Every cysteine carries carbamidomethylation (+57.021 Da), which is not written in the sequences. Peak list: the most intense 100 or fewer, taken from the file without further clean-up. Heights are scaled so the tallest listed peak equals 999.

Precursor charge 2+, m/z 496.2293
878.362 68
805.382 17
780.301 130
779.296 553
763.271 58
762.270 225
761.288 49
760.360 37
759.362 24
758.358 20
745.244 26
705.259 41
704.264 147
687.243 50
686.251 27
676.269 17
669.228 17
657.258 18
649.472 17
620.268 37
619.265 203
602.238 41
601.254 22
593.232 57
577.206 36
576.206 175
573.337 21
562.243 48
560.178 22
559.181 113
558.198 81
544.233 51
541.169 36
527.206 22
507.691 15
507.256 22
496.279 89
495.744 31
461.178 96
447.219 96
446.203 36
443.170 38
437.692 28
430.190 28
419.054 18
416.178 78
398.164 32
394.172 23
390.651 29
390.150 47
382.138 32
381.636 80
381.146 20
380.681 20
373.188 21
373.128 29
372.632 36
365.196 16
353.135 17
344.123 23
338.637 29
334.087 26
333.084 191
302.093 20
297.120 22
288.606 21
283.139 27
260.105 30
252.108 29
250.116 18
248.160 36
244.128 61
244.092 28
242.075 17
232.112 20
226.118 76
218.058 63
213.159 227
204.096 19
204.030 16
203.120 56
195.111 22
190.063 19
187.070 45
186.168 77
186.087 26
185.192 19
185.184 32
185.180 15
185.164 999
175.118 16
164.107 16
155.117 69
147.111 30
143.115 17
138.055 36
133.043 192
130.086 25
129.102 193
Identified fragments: 204.096 = y2, 447.219 = y4, 562.243 = y5, 619.265 = y6, 779.296 = y7, 390.150 = y7++, 878.362 = y8, 213.159 = b2, 373.188 = b3, 186.087 = y2-H2O, 187.070 = y2-NH3, 302.093 = y3-NH3, 430.190 = y4-NH3, 544.233 = y5-H2O, 601.254 = y6-H2O, 602.238 = y6-NH3, 761.288 = y7-H2O, 762.270 = y7-NH3, 381.146 = y7-H2O++, 381.636 = y7-NH3++, 185.164 = a2, 190.063 = internal-CG-CO, 218.058 = internal-CG, 232.112 = internal-VC-CO, 244.092 = internal-DQ, 244.128 = internal-DK, 260.105 = internal-VC, 333.084 = internal-CGD, 416.178 = internal-GDKD, 461.178 = internal-CGDK, 133.043 = imm C(cam), 334.087 = internal-CGD 13C, 382.138 = y7-NH3++ 13C, 390.651 = y7++ 13C, 620.268 = y6 13C, 763.271 = y7-NH3 13C, 780.301 = y7 13C
Peptide call: LVCGDKDQG (very high, 99%)
Modified residues: only the fixed ones
Molecular formula: C39H66N12O16S
Calculated mass: 990.4440 Da
Cleavages seen: 6 of 8

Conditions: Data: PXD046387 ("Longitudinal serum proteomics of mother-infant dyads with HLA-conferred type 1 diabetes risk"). Derived from Homo sapiens. Recorded for this sample: material: cord blood serum; clinical group: HLA-conferred type 1 diabetes risk; time: birth. Enzyme used for proteolysis: trypsin. The measurements used Q Exactive HF as the mass spectrometer and HCD for fragmentation.